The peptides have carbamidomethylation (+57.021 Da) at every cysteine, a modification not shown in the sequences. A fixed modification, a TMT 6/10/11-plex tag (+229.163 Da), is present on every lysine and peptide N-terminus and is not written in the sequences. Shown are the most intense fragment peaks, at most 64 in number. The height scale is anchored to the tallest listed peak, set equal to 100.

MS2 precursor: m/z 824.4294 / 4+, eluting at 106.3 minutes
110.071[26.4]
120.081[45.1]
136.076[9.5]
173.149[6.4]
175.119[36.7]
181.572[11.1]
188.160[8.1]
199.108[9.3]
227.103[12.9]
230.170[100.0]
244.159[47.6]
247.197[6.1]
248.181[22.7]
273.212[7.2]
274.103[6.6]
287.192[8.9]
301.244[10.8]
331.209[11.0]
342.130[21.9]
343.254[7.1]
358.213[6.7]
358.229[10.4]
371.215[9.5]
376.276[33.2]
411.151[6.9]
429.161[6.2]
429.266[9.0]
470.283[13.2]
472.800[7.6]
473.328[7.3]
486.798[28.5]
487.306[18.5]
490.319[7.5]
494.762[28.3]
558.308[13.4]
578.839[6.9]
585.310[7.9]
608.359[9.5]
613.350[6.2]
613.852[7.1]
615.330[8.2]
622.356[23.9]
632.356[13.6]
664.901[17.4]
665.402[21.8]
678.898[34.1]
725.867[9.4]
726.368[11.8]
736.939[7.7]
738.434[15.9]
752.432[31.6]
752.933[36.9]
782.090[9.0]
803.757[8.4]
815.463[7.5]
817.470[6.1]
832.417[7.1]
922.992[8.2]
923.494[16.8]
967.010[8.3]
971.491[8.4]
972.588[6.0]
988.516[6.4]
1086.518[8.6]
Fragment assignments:
ion	m/z
y1	175.119
y4	487.306
y4(2+)	244.159
y6(2+)	358.213
y9	988.516
y9(2+)	494.762
y13(2+)	725.867
b1	287.192
b2	358.229
b3	429.266
b4	558.308
b5	615.330
b6	972.588
b6(2+)	486.798
b8(2+)	578.839
b9(2+)	622.356
b10(2+)	678.898
b11(2+)	752.432
b14(2+)	922.992
y3-NH3	371.215
y4-NH3	470.283
y5-NH3	585.310
y9-NH3	971.491
y10-NH3	1086.518
b9-H2O(2+)	613.350
internal-PE-CO	199.108
internal-PE	227.103
internal-SGE	274.103
internal-PED	342.130
internal-PEDS	429.161
immonium F	120.081
cleaved tag	230.170
b9-H2O(2+) M+1	613.852
y13(2+) M+1	726.368
b11(2+) M+1	752.933
b14(2+) M+1	923.494
Possible peptides:
1. GAAEGKPSSLFPEDSFIDSGEIDVGRR: 0.99
Chemical formula: C138[13C]8H230N36[15N]2O48 | Calculated mass: 3293.6934 Da | Bonds covered: 15 of 26 | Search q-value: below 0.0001 | Species: Mus musculus | Precursor neutral mass: 3293.688 Da

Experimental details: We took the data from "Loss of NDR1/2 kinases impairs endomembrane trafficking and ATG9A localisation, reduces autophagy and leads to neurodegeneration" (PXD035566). The sample was prepared from Mus musculus. The sample: strain: C57BL/6J background; material: hippocampus; time: postnatal day 20; extract: total proteome (phospho-enrichment flow-through), high-pH reversed-phase fraction; tmt mix: 5 control and 5 Ndr1/2 double knockout hippocampi; fraction: high-pH fraction 4. The protein sample was treated with trypsin for digestion. MS instrument: Orbitrap Eclipse | fragmentation: HCD.